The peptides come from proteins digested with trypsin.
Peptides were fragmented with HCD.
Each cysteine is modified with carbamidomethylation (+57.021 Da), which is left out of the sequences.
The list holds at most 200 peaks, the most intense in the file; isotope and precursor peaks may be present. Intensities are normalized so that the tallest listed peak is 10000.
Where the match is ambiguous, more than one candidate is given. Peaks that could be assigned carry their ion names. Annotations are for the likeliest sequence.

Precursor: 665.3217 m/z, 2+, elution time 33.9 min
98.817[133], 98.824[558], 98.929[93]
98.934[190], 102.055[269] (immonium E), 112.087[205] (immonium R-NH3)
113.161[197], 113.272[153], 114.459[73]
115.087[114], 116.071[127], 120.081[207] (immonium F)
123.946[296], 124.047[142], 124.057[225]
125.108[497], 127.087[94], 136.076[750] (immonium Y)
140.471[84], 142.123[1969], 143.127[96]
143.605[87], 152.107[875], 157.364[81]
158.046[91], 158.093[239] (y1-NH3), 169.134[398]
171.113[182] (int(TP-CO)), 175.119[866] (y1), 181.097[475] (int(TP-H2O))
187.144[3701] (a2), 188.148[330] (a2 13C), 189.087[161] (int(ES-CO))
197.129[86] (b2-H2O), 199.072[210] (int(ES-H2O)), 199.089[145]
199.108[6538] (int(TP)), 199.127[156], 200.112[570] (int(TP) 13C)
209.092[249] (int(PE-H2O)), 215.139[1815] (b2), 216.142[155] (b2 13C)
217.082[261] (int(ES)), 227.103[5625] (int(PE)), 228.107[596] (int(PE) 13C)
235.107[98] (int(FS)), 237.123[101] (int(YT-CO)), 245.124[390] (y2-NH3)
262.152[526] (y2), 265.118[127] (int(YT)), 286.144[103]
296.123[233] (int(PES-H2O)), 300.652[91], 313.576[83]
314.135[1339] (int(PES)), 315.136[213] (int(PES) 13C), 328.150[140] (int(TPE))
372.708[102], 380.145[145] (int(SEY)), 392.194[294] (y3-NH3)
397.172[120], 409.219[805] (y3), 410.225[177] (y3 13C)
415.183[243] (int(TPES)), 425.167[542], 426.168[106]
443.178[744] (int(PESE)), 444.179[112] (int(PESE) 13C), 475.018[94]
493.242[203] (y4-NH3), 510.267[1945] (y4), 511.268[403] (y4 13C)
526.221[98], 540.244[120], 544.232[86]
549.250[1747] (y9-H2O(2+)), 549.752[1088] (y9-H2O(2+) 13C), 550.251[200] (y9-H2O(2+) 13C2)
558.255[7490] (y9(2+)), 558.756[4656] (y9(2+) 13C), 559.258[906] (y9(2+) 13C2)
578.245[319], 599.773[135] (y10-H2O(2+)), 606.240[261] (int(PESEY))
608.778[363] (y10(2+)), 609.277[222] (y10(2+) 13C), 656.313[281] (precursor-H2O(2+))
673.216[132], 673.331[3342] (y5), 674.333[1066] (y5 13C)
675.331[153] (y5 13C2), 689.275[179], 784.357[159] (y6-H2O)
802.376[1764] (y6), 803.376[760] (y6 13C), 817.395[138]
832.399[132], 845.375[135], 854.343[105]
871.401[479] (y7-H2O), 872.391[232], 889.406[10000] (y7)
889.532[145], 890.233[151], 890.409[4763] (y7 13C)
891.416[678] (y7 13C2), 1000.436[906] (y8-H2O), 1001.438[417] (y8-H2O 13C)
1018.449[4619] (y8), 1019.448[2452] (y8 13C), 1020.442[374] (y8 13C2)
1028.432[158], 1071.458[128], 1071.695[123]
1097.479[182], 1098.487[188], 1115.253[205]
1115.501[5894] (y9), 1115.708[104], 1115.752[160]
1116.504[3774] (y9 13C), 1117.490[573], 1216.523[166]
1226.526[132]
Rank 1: LTPESEYTFSR, 99%
Modified residues: none
Formula: C59H88N14O21
Theoretical neutral mass: 1328.6248 Da
Precursor error: +3.0 ppm
Explained intensity: 88%
Observed mass: 1328.629 Da